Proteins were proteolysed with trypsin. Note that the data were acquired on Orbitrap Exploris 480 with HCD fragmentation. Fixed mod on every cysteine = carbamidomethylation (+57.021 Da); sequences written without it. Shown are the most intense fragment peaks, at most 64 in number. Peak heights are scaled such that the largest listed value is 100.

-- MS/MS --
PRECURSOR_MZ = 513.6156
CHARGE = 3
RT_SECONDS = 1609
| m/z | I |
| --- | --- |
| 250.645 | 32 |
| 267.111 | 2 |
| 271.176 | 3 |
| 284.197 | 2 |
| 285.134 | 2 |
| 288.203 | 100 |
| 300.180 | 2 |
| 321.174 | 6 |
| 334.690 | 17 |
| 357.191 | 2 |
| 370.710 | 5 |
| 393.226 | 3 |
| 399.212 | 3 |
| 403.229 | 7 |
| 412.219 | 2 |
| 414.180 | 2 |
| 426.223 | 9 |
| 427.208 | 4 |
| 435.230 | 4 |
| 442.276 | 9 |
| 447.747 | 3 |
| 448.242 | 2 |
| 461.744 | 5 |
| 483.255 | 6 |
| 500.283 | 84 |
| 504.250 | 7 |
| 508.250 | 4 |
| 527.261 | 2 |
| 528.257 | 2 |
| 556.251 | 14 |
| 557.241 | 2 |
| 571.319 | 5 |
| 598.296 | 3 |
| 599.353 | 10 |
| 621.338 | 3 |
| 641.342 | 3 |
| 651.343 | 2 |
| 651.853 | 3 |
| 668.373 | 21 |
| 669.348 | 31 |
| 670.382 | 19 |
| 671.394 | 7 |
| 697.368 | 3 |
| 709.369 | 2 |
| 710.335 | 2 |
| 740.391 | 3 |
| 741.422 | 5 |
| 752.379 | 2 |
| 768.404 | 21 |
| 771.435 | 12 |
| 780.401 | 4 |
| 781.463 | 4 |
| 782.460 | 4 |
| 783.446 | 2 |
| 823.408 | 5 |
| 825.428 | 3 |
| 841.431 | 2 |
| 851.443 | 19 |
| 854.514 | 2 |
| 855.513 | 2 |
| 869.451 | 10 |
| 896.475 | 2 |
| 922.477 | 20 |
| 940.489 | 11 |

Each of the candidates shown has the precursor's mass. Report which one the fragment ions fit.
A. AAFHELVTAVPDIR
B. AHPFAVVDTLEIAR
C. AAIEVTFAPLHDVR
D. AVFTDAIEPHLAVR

Option A. Matching b and y ions: 14 for A, 0 for B, 0 for C and 0 for D.

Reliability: confident
Ion assignments: y4(2+) 250.645; int HE 267.111; y2-17 271.176; int FH 285.134; y2 288.203; y5(2+) 300.180; a4 399.212; y3 403.229; int FHE 414.180; b8-18(2+) 426.223; b4 427.208; b8(2+) 435.230; b9-18(2+) 461.744; y4-17 483.255; y4 500.283; int FHEL 527.261; a5 528.257; b5 556.251; y5 599.353; y6 670.382; b7 768.404; y7 771.435; b8-18 851.443; b8 869.451; b9-18 922.477; b9 940.489
Looks chimeric with: AVLALDPGLR, charge 2, m/z 512.81; its peaks: b3 284.197; y4 442.276; y7 741.422; y8 854.514